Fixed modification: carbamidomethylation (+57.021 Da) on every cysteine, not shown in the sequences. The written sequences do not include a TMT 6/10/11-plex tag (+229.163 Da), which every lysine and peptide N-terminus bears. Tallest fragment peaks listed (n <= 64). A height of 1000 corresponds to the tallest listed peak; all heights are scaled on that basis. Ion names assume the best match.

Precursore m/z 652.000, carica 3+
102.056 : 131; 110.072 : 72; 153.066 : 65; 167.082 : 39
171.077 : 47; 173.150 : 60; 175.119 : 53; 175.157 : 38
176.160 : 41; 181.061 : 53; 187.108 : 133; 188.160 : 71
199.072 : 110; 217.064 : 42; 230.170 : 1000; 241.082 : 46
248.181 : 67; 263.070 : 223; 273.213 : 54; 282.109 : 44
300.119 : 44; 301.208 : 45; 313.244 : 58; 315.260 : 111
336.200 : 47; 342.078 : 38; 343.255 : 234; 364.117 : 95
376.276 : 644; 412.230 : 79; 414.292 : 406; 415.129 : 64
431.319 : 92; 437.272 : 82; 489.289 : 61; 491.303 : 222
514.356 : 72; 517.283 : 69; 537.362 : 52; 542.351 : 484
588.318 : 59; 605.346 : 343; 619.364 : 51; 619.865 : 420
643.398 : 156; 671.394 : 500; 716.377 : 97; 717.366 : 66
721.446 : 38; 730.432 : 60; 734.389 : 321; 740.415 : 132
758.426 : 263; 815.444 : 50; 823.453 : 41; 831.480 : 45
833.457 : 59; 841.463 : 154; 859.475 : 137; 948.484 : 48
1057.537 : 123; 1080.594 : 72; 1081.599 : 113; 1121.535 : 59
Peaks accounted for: 376.276 y1 +K | 491.303 y2 +D | 605.346 y3 +N | 734.389 y4 +E | 833.457 y5 +V | 948.484 y6 +D | 343.255 b1 +L | 414.292 b2 +A | 542.351 b3 +Q | 671.394 b4 +E | 758.426 b5 +S | 859.475 b6 +T | 1121.535 b8 +M[+15.9949]D | 588.318 y3-NH3 | 716.377 y4-H2O | 717.366 y4-NH3 | 815.444 y5-H2O | 740.415 b5-H2O | 841.463 b6-H2O | 1057.537 b8-CH4SO | 315.260 a1 | 514.356 a3 | 643.398 a4 | 730.432 a5 | 831.480 a6 | 263.070 internal-M[+15.9949]D | 364.117 internal-TM[+15.9949]D | 102.056 imm E | 230.170 intact tag
Likeliest peptide: LAQESTM[+15.9949]DVENDK
Estimated probability: 99%
Mods: oxidation on M7; Formula: C75[13C]8H138N18[15N]2O31S; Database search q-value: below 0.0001; Source protein: Myosin-1 (Myh1, Q5SX40); Organism: Mus musculus

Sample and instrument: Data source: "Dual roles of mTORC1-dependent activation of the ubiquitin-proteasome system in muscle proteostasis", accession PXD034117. Sample species: Mus musculus. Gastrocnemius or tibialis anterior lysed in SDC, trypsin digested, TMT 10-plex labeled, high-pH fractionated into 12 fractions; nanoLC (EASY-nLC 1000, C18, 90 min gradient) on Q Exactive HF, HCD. Enzyme: trypsin. Analysis was carried out on Q Exactive HF.